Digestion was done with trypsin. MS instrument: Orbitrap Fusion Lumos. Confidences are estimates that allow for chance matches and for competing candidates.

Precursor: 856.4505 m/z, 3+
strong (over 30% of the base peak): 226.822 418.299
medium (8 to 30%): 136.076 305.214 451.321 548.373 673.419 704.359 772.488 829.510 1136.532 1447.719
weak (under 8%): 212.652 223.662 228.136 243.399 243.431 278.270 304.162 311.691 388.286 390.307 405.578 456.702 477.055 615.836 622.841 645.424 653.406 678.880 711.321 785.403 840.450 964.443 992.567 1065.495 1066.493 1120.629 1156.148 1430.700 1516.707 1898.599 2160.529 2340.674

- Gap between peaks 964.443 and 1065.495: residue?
  The gap amounts to 101.052; the matching residue is threonine (T) at residue mass 101.048.

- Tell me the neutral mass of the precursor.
  Neutral mass: 2566.330 Da; formula: (m/z − 1.00728) × 3.

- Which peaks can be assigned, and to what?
  b1 at 418.30, b4 at 673.42, y13 at 1447.72, b6 at 829.51, Y immonium at 136.08, b5 at 772.49, y10 at 1136.53, tag ion at 305.21, y6 at 704.36, b8 at 1120.63, y8 at 964.44, y9 M+1 at 1066.49, y9 at 1065.50, y2 at 304.16, y13-NH3 at 1430.70, a4 at 645.42, a1 at 390.31, b7 at 992.57, int(AVG) at 228.14

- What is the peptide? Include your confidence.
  {"(+304.21)-IPSAVGYQPTLATEMGTLQ(+0.98)ER": 0.95}

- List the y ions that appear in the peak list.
  y2, y6, y8, y9, y10 and y13.

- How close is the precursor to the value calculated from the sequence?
  theoretical_mz=856.4497; error=+0.9 ppm.